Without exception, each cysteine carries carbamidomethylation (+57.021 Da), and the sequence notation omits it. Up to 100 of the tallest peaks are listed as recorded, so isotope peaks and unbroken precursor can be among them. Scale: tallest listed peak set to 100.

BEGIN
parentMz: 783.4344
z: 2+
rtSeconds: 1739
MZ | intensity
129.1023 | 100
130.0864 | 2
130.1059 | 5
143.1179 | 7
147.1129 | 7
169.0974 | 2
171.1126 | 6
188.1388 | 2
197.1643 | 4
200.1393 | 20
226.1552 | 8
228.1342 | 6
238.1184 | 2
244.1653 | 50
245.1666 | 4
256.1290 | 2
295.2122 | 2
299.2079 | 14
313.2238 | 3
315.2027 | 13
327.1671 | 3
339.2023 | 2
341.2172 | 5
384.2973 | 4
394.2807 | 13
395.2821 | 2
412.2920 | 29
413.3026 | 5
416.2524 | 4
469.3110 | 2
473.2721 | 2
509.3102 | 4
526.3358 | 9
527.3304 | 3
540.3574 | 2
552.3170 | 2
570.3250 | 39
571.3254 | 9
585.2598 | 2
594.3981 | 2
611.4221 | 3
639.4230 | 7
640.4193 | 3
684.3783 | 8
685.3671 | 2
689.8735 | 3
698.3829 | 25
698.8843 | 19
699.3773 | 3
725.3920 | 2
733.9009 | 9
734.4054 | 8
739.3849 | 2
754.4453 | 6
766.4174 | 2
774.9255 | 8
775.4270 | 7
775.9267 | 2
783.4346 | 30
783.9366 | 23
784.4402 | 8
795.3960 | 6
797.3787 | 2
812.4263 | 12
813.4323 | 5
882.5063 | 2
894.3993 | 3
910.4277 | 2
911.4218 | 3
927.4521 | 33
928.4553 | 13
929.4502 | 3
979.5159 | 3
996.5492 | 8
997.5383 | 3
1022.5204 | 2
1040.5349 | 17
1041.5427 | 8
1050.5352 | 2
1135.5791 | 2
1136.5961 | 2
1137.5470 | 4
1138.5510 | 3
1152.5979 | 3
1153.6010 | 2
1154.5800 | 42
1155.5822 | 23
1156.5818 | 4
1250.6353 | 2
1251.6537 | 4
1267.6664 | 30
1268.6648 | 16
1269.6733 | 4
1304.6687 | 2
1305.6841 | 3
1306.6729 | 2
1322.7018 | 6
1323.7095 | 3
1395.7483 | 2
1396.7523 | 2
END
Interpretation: VAKLNIDQNPGTAPK, 0.99
Mods: none | Termini: one end was not made by the enzyme | Order not shown by the fragments: none
Peak identities: 129.1023 y1-H2O+, 130.0864 y1-NH3+, 130.1059 y1-H2O+ isotope, 143.1179 a2+, 147.1129 y1+, 169.0974 int. AP, 171.1126 b2+, 200.1393 int. AK, 226.1552 y2-H2O+, 228.1342 int. LN, 238.1184 int. PGT-H2O, 244.1653 y2+, 245.1666 y2+ isotope, 256.1290 int. PGT, 299.2079 b3+, 313.2238 int. AKL, 315.2027 y3+, 327.1671 int. PGTA, 341.2172 int. LNI, 384.2973 a4+, 394.2807 b4-H2O+, 395.2821 b4-H2O+ isotope, 412.2920 b4+, 416.2524 y4+, 469.3110 int. KLNI, 473.2721 y5+, 509.3102 b5-NH3+, 526.3358 b5+, 552.3170 y6-H2O+, 570.3250 y6+, 571.3254 y6+ isotope, 611.4221 a6+, 639.4230 b6+, 689.8735 y13-NH3++, 698.3829 y13++, 698.8843 y13++ isotope, 725.3920 y14-NH3++, 733.9009 y14++, 734.4054 y14++ isotope, 754.4453 b7+, 774.9255 precursor-NH3++, 775.4270 precursor-NH3++ isotope, 775.9267 precursor-NH3++ 2nd isotope, 783.4346 precursor++, 783.9366 precursor++ isotope, 784.4402 precursor++ 2nd isotope, 795.3960 y8-NH3+, 812.4263 y8+, 813.4323 y8+ isotope, 882.5063 b8+, 910.4277 y9-NH3+, 927.4521 y9+, 928.4553 y9+ isotope, 979.5159 b9-NH3+, 996.5492 b9+, 1022.5204 y10-H2O+, 1040.5349 y10+, 1041.5427 y10+ isotope, 1137.5470 y11-NH3+, 1138.5510 y11-NH3+ isotope, 1154.5800 y11+, 1155.5822 y11+ isotope, 1156.5818 y11+ 2nd isotope, 1250.6353 y12-NH3+, 1267.6664 y12+, 1268.6648 y12+ isotope, 1269.6733 y12+ 2nd isotope, 1305.6841 b13-NH3+, 1322.7018 b13+, 1323.7095 b13+ isotope, 1395.7483 y13+, 1396.7523 y13+ isotope

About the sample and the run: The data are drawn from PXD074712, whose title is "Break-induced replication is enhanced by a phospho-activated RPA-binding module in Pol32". Species listed for the study: Escherichia coli and Saccharomyces cerevisiae. Trx-Pol32 RBM kinase reactions were reduced with TCEP, alkylated with iodoacetamide, desalted, digested with trypsin, cleaned up on C18, with optional TiO2 phosphopeptide enrichment. nanoLC on PepMap Neo C18, Orbitrap Exploris 480 with FAIMS, DDA HCD. Sample details: material: recombinant Trx-Pol32 RBM (aa 248-264) fusion protein expressed in E. coli; treatment: in vitro kinase reaction with TAP-tagged Cka2. Protease used: trypsin. The instrument in this experiment was Orbitrap Exploris 480; ions were fragmented by HCD.